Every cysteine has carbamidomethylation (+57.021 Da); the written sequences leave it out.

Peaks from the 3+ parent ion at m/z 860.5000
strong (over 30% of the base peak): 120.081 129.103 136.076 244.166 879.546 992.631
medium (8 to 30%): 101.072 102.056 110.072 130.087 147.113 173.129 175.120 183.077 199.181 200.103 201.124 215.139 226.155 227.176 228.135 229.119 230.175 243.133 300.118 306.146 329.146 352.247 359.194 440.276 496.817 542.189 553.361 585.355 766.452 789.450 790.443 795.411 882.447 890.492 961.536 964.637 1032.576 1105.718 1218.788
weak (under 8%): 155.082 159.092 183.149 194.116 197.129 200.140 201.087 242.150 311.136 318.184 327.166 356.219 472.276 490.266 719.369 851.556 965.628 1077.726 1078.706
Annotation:
244.166 y2+
992.631 b10+
129.103 y1-H2O+
879.546 b9+
120.081 Imm-F
553.361 b11++
1105.718 b11+
496.817 b10++
440.276 b9++
359.194 y3+
147.113 y1+
964.637 a10+
199.181 internal-LL-CO
1032.576 y10+
789.450 y7+
243.133 internal-LE
961.536 y9+
227.176 internal-LL
229.119 internal-ID
890.492 y8+
226.155 y2-H2O+
201.124 internal-ID-CO
766.452 b8+
130.087 y1-NH3+
102.056 Imm-E
306.146 internal-TGF
585.355 y5+
215.139 internal-LE-CO
1218.788 b12+
183.077 internal-EA-H2O
472.276 y4+
356.219 internal-LLE
327.166 internal-PGTA
155.082 internal-PG
318.184 internal-GFI
201.087 internal-EA
Possible sequences:
* GLLRPGTALILLEAQ(deam)AATGFIIDPK (prob. 80%)
* GLLRPGTALILLEAQAATGFIIDPK at M+1 (prob. 20%)
The 1 Da shift has two readings: isotope or deamidation.
Taxon: Homo sapiens

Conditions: Sample: Homo sapiens. Sample details: strain: ZR-75-1; material: cultured breast cancer cells; health: breast carcinoma cell line; method: label-free LC-MS/MS, Q Exactive. Digestion protease: trypsin. The technique used to fragment the peptides was HCD.